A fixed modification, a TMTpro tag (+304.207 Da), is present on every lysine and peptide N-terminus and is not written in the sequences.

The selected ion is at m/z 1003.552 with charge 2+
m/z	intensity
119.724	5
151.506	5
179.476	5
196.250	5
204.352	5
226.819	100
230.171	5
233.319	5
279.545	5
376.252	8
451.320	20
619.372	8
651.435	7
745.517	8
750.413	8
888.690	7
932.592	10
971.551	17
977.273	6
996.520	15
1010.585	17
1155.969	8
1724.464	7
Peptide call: ATAAMM(+15.99)VPFDSIK 95%
Formula: C77[13C]14H150N16[15N]4O25S2
Theoretical neutral mass: 2005.0874 Da
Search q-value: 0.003
Neutral mass: 2005.089 Da
What each peak is: 451.32 is y1, 651.44 is y3, 1010.59 is y6, 376.25 is b1, 619.37 is b4, 750.41 is b5, 996.52 is b7, 971.55 is p-CH4SO++

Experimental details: Proteolysis: trypsin. The data come from Orbitrap Fusion Lumos.